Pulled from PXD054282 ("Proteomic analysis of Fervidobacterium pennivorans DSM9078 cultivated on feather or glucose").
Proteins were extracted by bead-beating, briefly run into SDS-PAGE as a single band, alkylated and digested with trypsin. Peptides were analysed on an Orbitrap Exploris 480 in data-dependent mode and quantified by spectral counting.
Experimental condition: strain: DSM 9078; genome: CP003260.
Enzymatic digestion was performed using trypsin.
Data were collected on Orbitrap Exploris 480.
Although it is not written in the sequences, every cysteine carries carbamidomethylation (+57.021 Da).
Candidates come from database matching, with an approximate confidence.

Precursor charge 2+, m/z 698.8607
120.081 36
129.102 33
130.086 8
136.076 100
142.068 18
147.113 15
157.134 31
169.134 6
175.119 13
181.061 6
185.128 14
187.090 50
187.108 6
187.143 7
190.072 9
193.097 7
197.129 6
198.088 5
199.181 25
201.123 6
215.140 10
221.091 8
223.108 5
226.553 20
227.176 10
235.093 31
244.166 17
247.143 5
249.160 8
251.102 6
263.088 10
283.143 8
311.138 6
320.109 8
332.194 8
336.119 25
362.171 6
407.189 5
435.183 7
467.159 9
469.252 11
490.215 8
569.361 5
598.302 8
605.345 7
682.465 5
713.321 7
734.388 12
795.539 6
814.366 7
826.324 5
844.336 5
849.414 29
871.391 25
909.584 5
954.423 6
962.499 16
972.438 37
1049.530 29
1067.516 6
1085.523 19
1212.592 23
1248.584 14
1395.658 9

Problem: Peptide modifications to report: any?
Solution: Modifications to report: none.

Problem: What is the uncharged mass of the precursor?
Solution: 1395.707 Da, where the mass equals 2 times (m/z − 1.00728).

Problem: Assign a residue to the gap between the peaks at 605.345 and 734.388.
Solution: Gap: 129.043 | Match: glutamate (E) | Residue mass: 129.043

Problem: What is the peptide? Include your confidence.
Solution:
  AIYSIDEMSVIR (0.99)

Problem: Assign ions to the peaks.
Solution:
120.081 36 ?
129.102 33 ?
130.086 8 ?
136.076 100 imm. Y
142.068 18 ?
147.113 15 ?
157.134 31 a2
169.134 6 ?
175.119 13 y1
181.061 6 ?
185.128 14 b2
187.090 50 ?
187.108 6 ?
187.143 7 ?
190.072 9 ?
193.097 7 ?
197.129 6 ?
198.088 5 ?
199.181 25 ?
201.123 6 ?
215.140 10 ?
221.091 8 ?
223.108 5 ?
226.553 20 ?
227.176 10 ?
235.093 31 ?
244.166 17 ?
247.143 5 ?
249.160 8 ?
251.102 6 ?
263.088 10 ?
283.143 8 ?
311.138 6 ?
320.109 8 ?
332.194 8 ?
336.119 25 ?
362.171 6 ?
407.189 5 ?
435.183 7 ?
467.159 9 ?
469.252 11 ?
490.215 8 ?
569.361 5 ?
598.302 8 ?
605.345 7 y5
682.465 5 ?
713.321 7 ?
734.388 12 y6
795.539 6 ?
814.366 7 ?
826.324 5 ?
844.336 5 ?
849.414 29 y7
871.391 25 ?
909.584 5 ?
954.423 6 ?
962.499 16 y8
972.438 37 ?
1049.530 29 y9
1067.516 6 ?
1085.523 19 ?
1212.592 23 y10
1248.584 14 ?
1395.658 9 ?
Looks chimeric with: MMGYDVFYLTGTDEHGQK (3+, m/z 697.98): 147.113: y1 | 263.088: b2 | 320.109: b3 | 332.194: y3 | 469.252: y4 | 713.321: y6 | 814.366: y7 | 844.336: b7 | 871.391: y8 | 972.438: y9 | 1085.523: y10 | 1248.584: y11 | 1395.658: y12